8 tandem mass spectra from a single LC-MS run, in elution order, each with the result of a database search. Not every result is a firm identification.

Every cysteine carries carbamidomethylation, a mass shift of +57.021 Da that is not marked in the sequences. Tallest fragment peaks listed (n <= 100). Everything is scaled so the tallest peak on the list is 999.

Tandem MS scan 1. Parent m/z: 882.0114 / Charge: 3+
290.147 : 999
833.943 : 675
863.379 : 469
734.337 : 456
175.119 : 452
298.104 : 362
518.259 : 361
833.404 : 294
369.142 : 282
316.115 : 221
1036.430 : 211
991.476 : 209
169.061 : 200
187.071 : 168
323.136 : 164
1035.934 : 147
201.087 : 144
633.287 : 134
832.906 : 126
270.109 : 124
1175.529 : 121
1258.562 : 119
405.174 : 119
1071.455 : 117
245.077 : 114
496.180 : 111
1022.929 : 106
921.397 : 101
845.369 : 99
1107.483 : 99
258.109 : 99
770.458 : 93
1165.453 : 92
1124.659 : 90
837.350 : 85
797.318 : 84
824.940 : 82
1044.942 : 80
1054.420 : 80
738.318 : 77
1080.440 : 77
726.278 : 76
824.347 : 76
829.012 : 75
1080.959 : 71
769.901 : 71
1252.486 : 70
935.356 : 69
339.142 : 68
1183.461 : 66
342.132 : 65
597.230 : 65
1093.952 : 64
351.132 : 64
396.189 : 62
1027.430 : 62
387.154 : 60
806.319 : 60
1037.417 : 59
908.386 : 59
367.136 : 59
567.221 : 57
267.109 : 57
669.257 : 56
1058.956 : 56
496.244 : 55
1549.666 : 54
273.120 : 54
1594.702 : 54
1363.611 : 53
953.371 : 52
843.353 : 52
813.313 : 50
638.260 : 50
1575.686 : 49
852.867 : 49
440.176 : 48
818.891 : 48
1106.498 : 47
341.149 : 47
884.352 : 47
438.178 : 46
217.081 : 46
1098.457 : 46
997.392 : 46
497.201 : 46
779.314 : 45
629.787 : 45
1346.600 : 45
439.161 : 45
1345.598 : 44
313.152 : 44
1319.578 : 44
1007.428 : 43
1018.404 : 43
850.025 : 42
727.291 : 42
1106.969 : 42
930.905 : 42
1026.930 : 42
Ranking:
* EGEAAGGDHETESTS[Phospho]DKETDIDDR	80%
* EGEAAGGDHETES[Phospho]TSDKETDIDDR	10%
* EGEAAGGDHETEST[Phospho]SDKETDIDDR	5%
Protein: Phosphatidate cytidylyltransferase 1 (Cds1, P98191) | Protein's organism: Mus musculus
Fragment annotation under the best match: 290.147 [y2], 863.379 [y7], 734.337 [y6], 175.119 [y1], 298.104 [b3-H2O], 518.259 [y4], 369.142 [b4-H2O], 316.115 [b3], 991.476 [y8], 169.061 [b2-H2O], 187.071 [b2], 201.087 [internal-EA], 633.287 [y5], 1175.529 [y10-H3PO4], 405.174 [y3], 1071.455 [b21-H3PO4^2+], 845.369 [y7-H2O], 258.109 [internal-GEA], 1165.453 [b12-H2O], 837.350 [y14-H2O^2+], 1044.942 [y19-H3PO4^2+], 1054.420 [b11], 1080.440 [y20-H3PO4^2+], 1252.486 [b13-H2O], 935.356 [b10-H2O], 1183.461 [b12], 387.154 [b4], 806.319 [b9-H2O], 367.136 [internal-GGDH], 267.109 [internal-HE], 669.257 [b8-H2O], 496.244 [y8^2+], 273.120 [y2-NH3], 1363.611 [y12-H3PO4], 953.371 [b10], 440.176 [b5-H2O], 1106.498 [y9], 217.081 [internal-ES], 997.392 [b19-H2O^2+], 497.201 [b6-H2O], 439.161 [internal-GDHE]

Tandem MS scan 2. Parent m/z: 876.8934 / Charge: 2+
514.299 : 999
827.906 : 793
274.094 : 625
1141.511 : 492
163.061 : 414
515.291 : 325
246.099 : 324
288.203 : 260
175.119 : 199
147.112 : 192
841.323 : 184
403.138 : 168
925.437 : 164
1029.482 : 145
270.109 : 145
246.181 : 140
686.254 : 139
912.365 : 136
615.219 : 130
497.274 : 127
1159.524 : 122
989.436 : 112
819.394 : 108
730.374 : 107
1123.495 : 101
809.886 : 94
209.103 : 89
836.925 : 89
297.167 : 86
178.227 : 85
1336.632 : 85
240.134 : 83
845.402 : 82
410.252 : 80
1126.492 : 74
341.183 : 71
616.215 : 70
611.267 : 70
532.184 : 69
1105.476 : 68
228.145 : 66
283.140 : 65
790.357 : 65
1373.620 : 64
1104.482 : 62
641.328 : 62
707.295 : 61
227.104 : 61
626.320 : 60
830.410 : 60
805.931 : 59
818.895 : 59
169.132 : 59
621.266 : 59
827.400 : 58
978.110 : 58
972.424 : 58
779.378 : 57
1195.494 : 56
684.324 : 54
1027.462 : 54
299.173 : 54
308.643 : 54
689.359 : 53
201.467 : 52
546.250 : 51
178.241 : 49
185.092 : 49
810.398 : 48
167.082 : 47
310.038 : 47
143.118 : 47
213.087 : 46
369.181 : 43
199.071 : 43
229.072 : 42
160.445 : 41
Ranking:
* RAS[Phospho]ISEPSDTDPELR	60%
* RASIS[Phospho]EPSDTDPELR	35%
Protein: Serine/threonine-protein kinase 11-interacting protein (Stk11ip, Q3TAA7) | Protein's organism: Mus musculus
Fragment annotation under the best match: 514.299 [y4], 827.906 [precursor-H3PO4^2+], 1141.511 [b11-H3PO4], 288.203 [y2], 175.119 [y1], 925.437 [b9-H3PO4], 1029.482 [y9], 730.374 [y6], 297.167 [b3-H3PO4], 845.402 [y7], 410.252 [b4-H3PO4], 228.145 [b2]

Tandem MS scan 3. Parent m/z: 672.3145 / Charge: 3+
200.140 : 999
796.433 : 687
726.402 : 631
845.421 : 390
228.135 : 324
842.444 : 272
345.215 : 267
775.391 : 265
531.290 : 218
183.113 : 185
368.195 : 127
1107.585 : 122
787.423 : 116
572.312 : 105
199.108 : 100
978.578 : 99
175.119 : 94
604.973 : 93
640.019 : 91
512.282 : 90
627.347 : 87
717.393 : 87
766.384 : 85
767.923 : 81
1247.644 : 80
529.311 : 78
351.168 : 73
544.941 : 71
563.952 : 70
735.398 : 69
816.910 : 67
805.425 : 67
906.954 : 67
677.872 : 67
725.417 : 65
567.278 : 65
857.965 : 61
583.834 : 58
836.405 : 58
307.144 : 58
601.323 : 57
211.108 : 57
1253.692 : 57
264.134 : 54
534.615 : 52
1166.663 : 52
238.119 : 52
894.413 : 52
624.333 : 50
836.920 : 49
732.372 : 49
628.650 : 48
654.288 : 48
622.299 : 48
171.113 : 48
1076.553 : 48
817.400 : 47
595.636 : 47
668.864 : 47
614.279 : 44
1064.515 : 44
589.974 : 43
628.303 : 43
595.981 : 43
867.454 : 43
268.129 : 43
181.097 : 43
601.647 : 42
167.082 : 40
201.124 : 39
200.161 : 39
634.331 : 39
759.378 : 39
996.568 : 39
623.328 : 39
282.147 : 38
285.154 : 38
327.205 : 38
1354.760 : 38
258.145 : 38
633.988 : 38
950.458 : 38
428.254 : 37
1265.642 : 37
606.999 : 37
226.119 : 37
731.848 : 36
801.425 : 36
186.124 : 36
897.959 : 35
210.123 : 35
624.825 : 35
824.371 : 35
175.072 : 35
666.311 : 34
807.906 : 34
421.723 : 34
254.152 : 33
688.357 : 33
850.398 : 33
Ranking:
* NLGT[Phospho]PTSSTPRPSIT[Phospho]PTK	85%
* NLGT[Phospho]PTSSTPRPS[Phospho]ITPTK	15%
Fragment annotation under the best match: 200.140 [a2], 726.402 [y14-H3PO4^2+], 845.421 [y16-H3PO4^2+], 228.135 [b2], 345.215 [y3], 775.391 [y14^2+], 183.113 [internal-SI-H2O], 368.195 [b4-H3PO4], 199.108 [internal-PT], 978.578 [y9-H3PO4], 627.347 [y12-H3PO4^2+], 766.384 [y14-H2O^2+], 816.910 [y15-H3PO4^2+], 677.872 [y13-H3PO4^2+], 725.417 [y7-H3PO4], 583.834 [y11-H3PO4^2+], 211.108 [b2-NH3], 1253.692 [y12-H3PO4], 1166.663 [y11-H3PO4], 894.413 [y16^2+], 171.113 [internal-LG], 1076.553 [y9], 268.129 [b3-NH3], 181.097 [internal-PT-H2O], 201.124 [internal-SI], 285.154 [b3], 327.205 [y3-H2O], 1354.760 [y13-H3PO4], 428.254 [y4-H3PO4], 210.123 [b2-H2O], 175.072 [internal-SS], 666.311 [precursor-H2O^3+]

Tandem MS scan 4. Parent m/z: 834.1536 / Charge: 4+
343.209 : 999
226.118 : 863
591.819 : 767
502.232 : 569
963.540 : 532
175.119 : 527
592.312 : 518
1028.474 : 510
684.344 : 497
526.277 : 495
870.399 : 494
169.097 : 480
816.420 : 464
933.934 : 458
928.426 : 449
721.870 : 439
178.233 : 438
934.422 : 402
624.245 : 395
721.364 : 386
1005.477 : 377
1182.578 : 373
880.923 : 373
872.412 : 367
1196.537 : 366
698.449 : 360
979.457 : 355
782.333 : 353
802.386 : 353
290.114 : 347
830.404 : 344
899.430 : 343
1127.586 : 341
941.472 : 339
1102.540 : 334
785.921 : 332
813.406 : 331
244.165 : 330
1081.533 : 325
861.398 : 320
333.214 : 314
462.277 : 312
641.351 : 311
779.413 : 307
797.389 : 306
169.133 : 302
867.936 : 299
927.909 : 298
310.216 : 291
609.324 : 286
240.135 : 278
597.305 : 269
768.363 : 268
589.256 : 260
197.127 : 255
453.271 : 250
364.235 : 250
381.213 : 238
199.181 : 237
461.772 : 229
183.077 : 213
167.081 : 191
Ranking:
* KLETLLHSMEVAQNGVAKEEGTGESAGGS[Phospho]PAR	90%
Protein: Syntaphilin (Snph, Q80U23) | Protein's organism: Mus musculus
Fragment annotation: 343.209 [y3], 591.819 [b10^2+], 175.119 [y1], 1028.474 [y12-H3PO4], 684.344 [y8-H3PO4], 526.277 [y6-H3PO4], 870.399 [y18^2+], 624.245 [y6], 698.449 [b6], 782.333 [y8], 861.398 [y18-H2O^2+], 641.351 [b11^2+], 597.305 [y7-H3PO4], 364.235 [internal-LLH], 461.772 [b8^2+]

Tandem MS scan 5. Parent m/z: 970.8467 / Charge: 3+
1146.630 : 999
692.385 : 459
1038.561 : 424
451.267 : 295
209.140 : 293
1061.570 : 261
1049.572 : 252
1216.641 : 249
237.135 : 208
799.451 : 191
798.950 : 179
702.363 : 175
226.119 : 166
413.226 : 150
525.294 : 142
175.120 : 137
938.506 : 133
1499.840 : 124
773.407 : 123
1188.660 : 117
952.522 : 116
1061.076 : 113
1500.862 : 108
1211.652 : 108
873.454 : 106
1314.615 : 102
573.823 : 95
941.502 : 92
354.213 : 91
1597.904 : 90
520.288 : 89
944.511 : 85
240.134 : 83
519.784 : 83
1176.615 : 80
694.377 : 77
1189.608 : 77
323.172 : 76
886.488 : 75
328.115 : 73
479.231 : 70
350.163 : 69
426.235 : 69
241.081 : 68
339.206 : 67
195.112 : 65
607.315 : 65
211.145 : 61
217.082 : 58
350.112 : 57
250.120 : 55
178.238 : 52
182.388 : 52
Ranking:
* GAAGRPLS[Phospho]PPTTQPPQKPPPSYFAIVR	90%
Protein: Glutamate receptor ionotropic, NMDA 2D (Grin2d, Q03391) | Protein's organism: Mus musculus
Fragment annotation: 1146.630 [y10], 692.385 [b8-H3PO4], 451.267 [internal-PPQK], 1061.570 [y19^2+ isotope], 1049.572 [y9], 1216.641 [b13-H3PO4], 799.451 [y14^2+ isotope], 798.950 [y14^2+], 226.119 [internal-QP], 413.226 [b5], 525.294 [y9^2+], 175.120 [y1], 1499.840 [y13], 952.522 [y8], 1061.076 [y19^2+], 1314.615 [b13], 573.823 [y10^2+], 354.213 [internal-PQK], 323.172 [internal-QPP], 886.488 [b10-H3PO4], 195.112 [internal-PP], 211.145 [internal-PL]

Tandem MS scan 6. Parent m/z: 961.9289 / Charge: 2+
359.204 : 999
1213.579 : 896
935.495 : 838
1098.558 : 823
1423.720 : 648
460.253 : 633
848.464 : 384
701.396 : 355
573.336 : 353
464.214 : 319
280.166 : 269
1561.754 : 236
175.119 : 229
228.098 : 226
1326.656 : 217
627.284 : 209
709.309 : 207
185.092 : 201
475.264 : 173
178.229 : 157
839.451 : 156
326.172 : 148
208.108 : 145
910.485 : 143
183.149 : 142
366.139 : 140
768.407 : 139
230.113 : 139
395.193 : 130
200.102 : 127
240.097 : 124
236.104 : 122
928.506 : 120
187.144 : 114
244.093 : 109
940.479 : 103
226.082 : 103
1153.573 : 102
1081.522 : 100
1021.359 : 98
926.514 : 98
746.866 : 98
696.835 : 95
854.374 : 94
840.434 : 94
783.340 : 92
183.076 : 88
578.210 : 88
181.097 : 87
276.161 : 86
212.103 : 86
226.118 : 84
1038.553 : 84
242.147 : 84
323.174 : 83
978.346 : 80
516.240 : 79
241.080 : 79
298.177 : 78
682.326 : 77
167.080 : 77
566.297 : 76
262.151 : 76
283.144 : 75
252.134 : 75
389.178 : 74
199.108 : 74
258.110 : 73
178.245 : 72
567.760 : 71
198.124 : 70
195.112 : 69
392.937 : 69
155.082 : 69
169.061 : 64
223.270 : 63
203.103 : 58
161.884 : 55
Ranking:
* ASSSS[Phospho]PLDYSFQLTPSR	70%
* ASS[Phospho]SSPLDYSFQLTPSR	10%
* ASSS[Phospho]SPLDYSFQLTPSR	10%
* AS[Phospho]SSSPLDYSFQLTPSR	5%
Protein: Serine/threonine-protein kinase PAK 5 (Pak5, Q8C015) | Protein's organism: Mus musculus
Fragment annotation under the best match: 359.204 [y3], 1213.579 [y10], 935.495 [y8], 1098.558 [y9], 1423.720 [y12], 460.253 [y4], 848.464 [y7], 701.396 [y6], 573.336 [y5], 175.119 [y1], 228.098 [b3-H2O], 185.092 [internal-PS], 326.172 [internal-PLD], 1081.522 [y9-NH3], 181.097 [internal-TP-H2O], 167.080 [internal-PS-H2O], 262.151 [y2], 199.108 [internal-TP]

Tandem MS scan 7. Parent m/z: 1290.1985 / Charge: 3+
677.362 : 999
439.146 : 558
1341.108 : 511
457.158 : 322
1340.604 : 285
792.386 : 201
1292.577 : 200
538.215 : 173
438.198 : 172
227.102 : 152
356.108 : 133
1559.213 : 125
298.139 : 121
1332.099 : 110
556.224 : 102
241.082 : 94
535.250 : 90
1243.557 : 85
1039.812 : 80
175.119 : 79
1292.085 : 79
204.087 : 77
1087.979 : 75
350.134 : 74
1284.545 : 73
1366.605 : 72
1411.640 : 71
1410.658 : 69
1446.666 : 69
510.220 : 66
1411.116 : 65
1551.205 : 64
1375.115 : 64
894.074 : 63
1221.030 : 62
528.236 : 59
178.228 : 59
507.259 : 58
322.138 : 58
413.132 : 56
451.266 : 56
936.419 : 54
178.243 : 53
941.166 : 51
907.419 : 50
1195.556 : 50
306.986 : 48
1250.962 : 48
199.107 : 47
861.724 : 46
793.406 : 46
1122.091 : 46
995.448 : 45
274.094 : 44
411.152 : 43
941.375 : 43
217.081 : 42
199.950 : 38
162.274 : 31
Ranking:
* [Acetyl]-S[Phospho]EDTVPEAAS[Phospho]PPPSQGQHYFDRFSEDDPEYLR	85%
* something else	15%
Protein: Beta-adducin (Add2, Q9QYB8) | Protein's organism: Mus musculus
Fragment annotation: 677.362 [y5], 1341.108 [y22^2+ isotope], 457.158 [b4-H3PO4], 1340.604 [y22^2+], 792.386 [y6], 1292.577 [y21^2+ isotope], 227.102 [internal-PE], 356.108 [b3-H3PO4], 1559.213 [y27-H3PO4^2+], 298.139 [internal-PEA], 1332.099 [y22-NH3^2+], 556.224 [b5-H3PO4], 241.082 [b2-H3PO4], 1243.557 [y20^2+], 175.119 [y1], 1292.085 [y21^2+], 1410.658 [y24-H3PO4^2+], 510.220 [y8-NH3^2+], 1375.115 [y23-H3PO4^2+], 507.259 [internal-PPPSQ], 451.266 [y3], 907.419 [y7], 199.107 [internal-PE-CO], 217.081 [internal-DT]

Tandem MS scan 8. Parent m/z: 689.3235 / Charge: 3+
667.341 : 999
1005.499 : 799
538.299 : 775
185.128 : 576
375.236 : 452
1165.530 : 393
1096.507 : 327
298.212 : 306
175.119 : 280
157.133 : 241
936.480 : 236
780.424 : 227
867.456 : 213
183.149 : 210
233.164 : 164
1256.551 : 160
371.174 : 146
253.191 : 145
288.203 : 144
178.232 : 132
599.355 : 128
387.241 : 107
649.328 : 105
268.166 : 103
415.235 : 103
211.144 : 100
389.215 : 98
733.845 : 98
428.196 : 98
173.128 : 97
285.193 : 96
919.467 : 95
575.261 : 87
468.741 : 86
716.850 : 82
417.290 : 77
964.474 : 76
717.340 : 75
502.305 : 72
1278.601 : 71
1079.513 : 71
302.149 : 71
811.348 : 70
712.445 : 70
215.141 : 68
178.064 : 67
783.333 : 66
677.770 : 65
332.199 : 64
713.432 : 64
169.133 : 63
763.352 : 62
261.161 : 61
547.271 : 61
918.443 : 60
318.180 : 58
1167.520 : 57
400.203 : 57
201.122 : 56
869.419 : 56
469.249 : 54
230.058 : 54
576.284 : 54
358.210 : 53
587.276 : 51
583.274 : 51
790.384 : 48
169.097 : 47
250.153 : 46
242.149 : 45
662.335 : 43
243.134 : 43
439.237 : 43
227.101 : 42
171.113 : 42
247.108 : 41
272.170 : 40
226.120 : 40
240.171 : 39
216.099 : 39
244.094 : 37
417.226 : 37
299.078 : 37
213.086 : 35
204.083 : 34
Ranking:
* LAIFGPLCCS[Phospho]SLEYSIR	98%
Protein: Netrin receptor UNC5C (Unc5c, O08747) | Protein's organism: Mus musculus
Fragment annotation: 667.341 [y5], 538.299 [y4], 185.128 [b2], 375.236 [y3], 1096.507 [y9-H3PO4], 298.212 [b3], 175.119 [y1], 157.133 [a2], 936.480 [y8-H3PO4], 780.424 [y6], 867.456 [y7], 183.149 [internal-PL-CO], 233.164 [internal-IF-CO], 1256.551 [y10-H3PO4], 371.174 [internal-PLC], 288.203 [y2], 599.355 [b6], 649.328 [y5-H2O], 268.166 [internal-GPL], 415.235 [internal-IFGP], 211.144 [internal-PL], 389.215 [internal-AIFG], 733.845 [y12-H3PO4^2+], 428.196 [internal-GPLC], 173.128 [internal-SL-CO], 468.741 [y8-H3PO4^2+], 502.305 [b5], 302.149 [internal-FGP], 811.348 [y13^2+], 712.445 [b7], 215.141 [internal-LE-CO], 677.770 [y10^2+], 332.199 [internal-AIF], 261.161 [internal-IF], 318.180 [internal-IFG], 201.122 [internal-SL], 358.210 [y3-NH3], 243.134 [internal-LE]

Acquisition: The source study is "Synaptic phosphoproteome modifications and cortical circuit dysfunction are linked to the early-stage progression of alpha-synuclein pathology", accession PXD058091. The sample analysed here came from Mus musculus. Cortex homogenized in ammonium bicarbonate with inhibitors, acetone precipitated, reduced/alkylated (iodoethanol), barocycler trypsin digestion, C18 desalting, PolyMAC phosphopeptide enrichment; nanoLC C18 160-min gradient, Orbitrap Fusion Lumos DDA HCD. Experimental condition: strain: C57; material: sensorimotor cortex homogenate; treatment: alpha-synuclein preformed fibrils; time: 3 months post-injection; extract: phosphopeptide enrichment (PolyMAC). Enzyme used for proteolysis: trypsin. How were the spectra acquired? On Orbitrap Fusion Lumos, using HCD.